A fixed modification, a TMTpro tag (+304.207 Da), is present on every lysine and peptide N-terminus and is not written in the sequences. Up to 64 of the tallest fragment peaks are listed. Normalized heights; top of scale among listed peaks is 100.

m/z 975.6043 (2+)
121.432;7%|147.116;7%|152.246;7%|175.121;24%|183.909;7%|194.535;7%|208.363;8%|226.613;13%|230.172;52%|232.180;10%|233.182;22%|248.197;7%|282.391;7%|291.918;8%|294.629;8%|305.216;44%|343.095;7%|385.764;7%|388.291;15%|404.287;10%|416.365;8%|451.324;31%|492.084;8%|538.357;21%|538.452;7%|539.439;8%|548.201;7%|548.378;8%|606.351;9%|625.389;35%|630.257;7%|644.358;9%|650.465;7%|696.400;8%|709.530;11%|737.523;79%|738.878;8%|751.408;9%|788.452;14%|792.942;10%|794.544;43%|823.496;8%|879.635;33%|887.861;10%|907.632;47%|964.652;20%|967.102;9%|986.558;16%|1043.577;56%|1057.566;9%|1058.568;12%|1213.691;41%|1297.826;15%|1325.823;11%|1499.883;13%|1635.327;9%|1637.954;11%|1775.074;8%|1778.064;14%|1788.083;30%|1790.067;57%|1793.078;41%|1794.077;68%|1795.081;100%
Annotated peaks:
| m/z | ion |
|---|---|
| 737.523 | b(1) |
| 1043.577 | y(7) |
| 907.632 | b(3) |
| 305.216 | cleaved tag |
| 794.544 | b(2) |
| 1213.691 | y(9) |
| 625.389 | y(3) |
| 879.635 | a(3) |
| 451.324 | y(1) |
| 538.357 | y(2) |
| 964.652 | b(4) |
| 986.558 | y(6) |
| 1297.826 | a(7) |
| 788.452 | y(4) |
| 1499.883 | b(9) |
| 709.530 | a(1) |
| 1325.823 | b(7) |
Likeliest peptide: KGIGPTYSSK
Conf.: 99%
Competing matches: none found
Theoretical neutral mass: 1949.1767 Da
Cleavages seen: 8 of 9
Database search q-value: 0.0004
Protein match: Adenylosuccinate synthetase isozyme 1 (Adss1, P28650)
Protein positions: 165-174
Organism: Mus musculus
Measured neutral mass: 1949.194 Da
Order taken from the database: P5-T6

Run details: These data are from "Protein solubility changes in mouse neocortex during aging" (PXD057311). Sampled organism(s): Mus musculus. Neocortex tissue fractions run on short gels, in-gel trypsin digestion, TMT 18-plex labelling, pooling, basic pH reverse phase fractionation, nano C18 LC-MS/MS (90 min gradient) in data-dependent HCD mode on an Orbitrap. Experimental condition: run type: fraction series; material: neocortex; fraction: basic pH fraction 30. Protease used: trypsin. The instrument was Orbitrap Exploris 480, and the fragmentation method was HCD.